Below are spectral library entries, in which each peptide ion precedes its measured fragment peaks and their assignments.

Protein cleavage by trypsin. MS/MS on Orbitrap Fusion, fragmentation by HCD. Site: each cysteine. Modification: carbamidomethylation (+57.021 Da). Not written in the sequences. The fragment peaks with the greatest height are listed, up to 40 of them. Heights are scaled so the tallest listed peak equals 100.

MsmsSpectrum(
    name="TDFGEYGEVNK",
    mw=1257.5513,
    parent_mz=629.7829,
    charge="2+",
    m_z=[120.081,847.407,895.417,756.427,173.129,217.082,661.328,562.259,1042.485,201.124,136.076,129.103,709.354,189.087,447.232,766.331,215.139,261.157,147.113,546.290,384.226,228.135,240.135,175.119,497.310,171.077,187.072,975.465,838.398,383.230,285.157,396.189,713.420,1055.602,197.129,205.098,318.094,130.087,129.066,186.124],
    abundance=[100,88,74,71,69,66,60,59,51,50,50,50,45,35,33,33,32,31,31,28,28,27,27,27,26,25,25,25,23,22,21,21,21,20,19,19,18,17,17,17],
    label=["Imm-F","","y8","","","b2","","","y9","","Imm-Y","y1-H2O","y6","a2","","","","y2","y1","y5","","","","","","","","","y7","","","","","","","","","y1-NH3","",""]
)
Match confidence: 0.99

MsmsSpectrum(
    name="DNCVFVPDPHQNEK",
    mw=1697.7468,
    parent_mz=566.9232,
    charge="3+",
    m_z=[752.363,482.725,376.686,964.440,219.148,247.143,299.097,390.105,865.445,230.076,213.086,232.110,171.112,407.172,270.180,353.144,260.105,247.102,398.165,532.259,655.312,651.317,185.055,518.254,328.160,143.117,1003.522,381.138,212.065,147.112,523.259,185.164,185.091,335.133,195.039,235.118,213.049,282.070,373.079,215.138],
    abundance=[100,76,72,55,43,33,30,27,24,23,19,18,17,17,16,15,15,12,12,12,11,10,10,10,9,9,8,8,8,8,8,7,7,7,7,7,6,6,6,5],
    label=["y6","y8^2","y6^2","y8","internal VF-CO","internal VF","","b3","","b2","internal PD","internal CV-CO","","internal CVF","","","internal CV","","","y9^2","y5","","","y4","y5^2","","","","b2-H2O","y1","y9-H2O^2","","internal PD-CO","","","internal PH","b2-NH3","","b3-NH3",""]
)
Match confidence: 0.99

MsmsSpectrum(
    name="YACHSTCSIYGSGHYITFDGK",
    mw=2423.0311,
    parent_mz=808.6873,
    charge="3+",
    m_z=[204.133,1181.552,1344.613,843.419,567.274,1110.953,680.358,1080.417,1015.451,967.333,946.923,672.811,319.159,1062.407,791.310,395.136,949.323,730.647,872.841,504.199,1124.529,591.281,490.743,466.227,1037.499,802.677,532.195,207.111,1243.478,929.383,298.095,619.226,1095.966,1141.485,186.122,777.313,235.106,980.475,903.405,689.300],
    abundance=[100,61,47,39,37,35,29,29,29,28,27,26,26,25,24,21,21,21,19,19,18,18,17,16,16,16,16,15,14,14,14,13,13,13,12,12,12,12,12,11],
    label=["y2","y11","y12","y7","y5","b19^2","y6","b9","y18^2","b8","y17^2","y12^2","y3","b9-H2O","b14^2","b3","b8-H2O","y19^3","b15^2","a4","y10","y11^2","y8^2","y4","y9","p-H2O^3","b4","a2","b10","b16^2","internal CH","b5","","","y2-H2O","","b2","y8","y16^2",""]
)
Match confidence: 0.99